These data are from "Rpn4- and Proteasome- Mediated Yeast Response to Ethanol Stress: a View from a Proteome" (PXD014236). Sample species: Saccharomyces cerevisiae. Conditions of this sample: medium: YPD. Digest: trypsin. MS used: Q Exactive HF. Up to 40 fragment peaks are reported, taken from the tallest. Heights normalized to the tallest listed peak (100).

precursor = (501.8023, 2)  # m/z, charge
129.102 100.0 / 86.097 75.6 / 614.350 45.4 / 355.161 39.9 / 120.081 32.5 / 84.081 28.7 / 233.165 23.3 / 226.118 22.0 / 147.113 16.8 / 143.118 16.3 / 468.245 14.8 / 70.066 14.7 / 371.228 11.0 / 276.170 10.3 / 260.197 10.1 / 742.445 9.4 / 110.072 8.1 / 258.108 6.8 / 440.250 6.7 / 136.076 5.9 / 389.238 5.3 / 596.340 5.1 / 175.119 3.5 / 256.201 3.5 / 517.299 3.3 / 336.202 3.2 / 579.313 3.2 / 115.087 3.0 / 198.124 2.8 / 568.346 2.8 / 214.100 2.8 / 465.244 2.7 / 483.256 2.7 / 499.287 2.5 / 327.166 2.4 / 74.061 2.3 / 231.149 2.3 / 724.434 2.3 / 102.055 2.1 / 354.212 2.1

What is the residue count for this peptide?
It contains 8 residues.

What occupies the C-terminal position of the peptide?
Lysine, symbol K.

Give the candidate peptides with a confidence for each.
IFKPQEIK
Match probability: 99%

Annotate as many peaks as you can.
* 70.066 = imm(P)
* 84.081 = imm(K-NH3)
* 86.097 = imm(L/I)
* 102.055 = imm(E)
* 120.081 = imm(F)
* 129.102 = y1-H2O
* 147.113 = y1
* 198.124 = internal-PQ-CO
* 226.118 = internal-PQ
* 233.165 = a2
* 258.108 = internal-QE
* 260.197 = y2
* 276.170 = internal-FK
* 354.212 = internal-KPQ
* 355.161 = internal-PQE
* 371.228 = y3-H2O
* 389.238 = y3
* 468.245 = internal-PQEI
* 483.256 = internal-KPQE
* 499.287 = y4-H2O
* 517.299 = y4
* 596.340 = y5-H2O
* 614.350 = y5
* 724.434 = y6-H2O
* 742.445 = y6